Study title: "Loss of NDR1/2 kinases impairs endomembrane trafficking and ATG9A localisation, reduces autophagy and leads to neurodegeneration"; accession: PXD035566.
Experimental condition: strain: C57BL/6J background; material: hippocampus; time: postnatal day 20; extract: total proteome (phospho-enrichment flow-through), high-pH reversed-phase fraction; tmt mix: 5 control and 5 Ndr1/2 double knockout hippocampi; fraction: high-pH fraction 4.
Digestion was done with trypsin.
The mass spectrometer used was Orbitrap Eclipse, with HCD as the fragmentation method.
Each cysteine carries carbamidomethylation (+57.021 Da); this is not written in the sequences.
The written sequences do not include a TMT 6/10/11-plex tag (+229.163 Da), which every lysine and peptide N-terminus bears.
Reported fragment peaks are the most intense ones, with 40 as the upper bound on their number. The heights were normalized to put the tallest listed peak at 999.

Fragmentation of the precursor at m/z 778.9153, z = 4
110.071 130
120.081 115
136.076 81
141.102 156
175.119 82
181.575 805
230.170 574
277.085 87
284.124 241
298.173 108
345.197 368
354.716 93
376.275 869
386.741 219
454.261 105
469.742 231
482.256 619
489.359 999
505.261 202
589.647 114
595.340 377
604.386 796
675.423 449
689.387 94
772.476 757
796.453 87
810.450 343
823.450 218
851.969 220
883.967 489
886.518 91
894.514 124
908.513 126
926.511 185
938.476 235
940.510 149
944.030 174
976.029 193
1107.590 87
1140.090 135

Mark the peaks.
- 376.275: y(1) +K
- 489.359: y(2) +L
- 604.386: y(3) +D
- 675.423: y(4) +A
- 772.476: y(5) +P
- 386.741: y(5) 2+
- 886.518: y(6) +N
- 345.197: b(1) +D
- 482.256: b(2) +H
- 595.340: b(3) +I
- 298.173: b(3) 2+
- 354.716: b(4) 2+ +I
- 823.450: b(5) +D
- 938.476: b(6) +D
- 469.742: b(6) 2+
- 505.261: b(7) 2+ +A
- 689.387: b(10) 2+ +LVR
- 810.450: b(12) 2+ +LE
- 883.967: b(13) 2+ +M[Oxidation]
- 589.647: b(13) 3+
- 940.510: b(14) 2+ +I
- 976.029: b(15) 2+ +A
- 454.261: a(2)
- 277.085: internal EM[Oxidation]
- 284.124: internal PAD
- 110.071: H immonium
- 230.170: intact tag

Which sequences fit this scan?
DHIIDDALVRLEM[Oxidation]IAM[Oxidation]ENPADLK (prob. 0.99)

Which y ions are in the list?
y1, y2, y3, y4, y5 and y6.

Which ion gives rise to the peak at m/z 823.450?
Peak m/z 823.450 -> b(5): the first 5 residues (DHIID), charge 1+.